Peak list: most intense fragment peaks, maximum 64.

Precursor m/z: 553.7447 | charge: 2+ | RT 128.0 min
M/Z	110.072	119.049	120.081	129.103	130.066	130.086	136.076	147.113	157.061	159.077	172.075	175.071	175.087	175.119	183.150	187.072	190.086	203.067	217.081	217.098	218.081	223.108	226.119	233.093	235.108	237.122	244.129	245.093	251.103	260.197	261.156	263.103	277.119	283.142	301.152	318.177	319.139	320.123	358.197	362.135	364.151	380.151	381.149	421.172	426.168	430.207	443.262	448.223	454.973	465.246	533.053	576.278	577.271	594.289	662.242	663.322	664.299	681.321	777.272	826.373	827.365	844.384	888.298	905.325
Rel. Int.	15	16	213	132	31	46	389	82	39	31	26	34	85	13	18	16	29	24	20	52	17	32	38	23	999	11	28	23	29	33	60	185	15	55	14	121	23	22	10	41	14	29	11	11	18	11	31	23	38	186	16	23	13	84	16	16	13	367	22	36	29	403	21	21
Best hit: DFYSEFGNK, 0.99
Modified residues: none
Order taken from the database: D1-F2
Peak labels: 235.108 a2, 844.384 y7, 136.076 Imm-Y, 681.321 y6, 120.081 Imm-F, 465.246 y4, 263.103 b2, 129.103 y1-H2O, 318.177 y3, 594.289 y5, 147.113 y1, 261.156 y2, 130.086 y1-NH3, 826.373 y7-H2O, 223.108 internal YS-CO, 827.365 y7-NH3, 251.103 internal YS, 244.129 y2-NH3, 319.139 internal FGN, 245.093 b2-H2O, 233.093 internal YS-H2O, 448.223 y4-NH3, 576.278 y5-H2O, 217.081 internal SE, 426.168 b3, 277.119 internal EF, 301.152 y3-NH3, 364.151 internal SEF, 664.299 y6-NH3, 421.172 internal SEFG

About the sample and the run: The sample comes from Homo sapiens. Conditions of this sample: strain: HEK293T; material: cells; method: Q Exactive, data-dependent MS/MS. Proteolytic enzyme: trypsin. MS/MS fragmentation: HCD.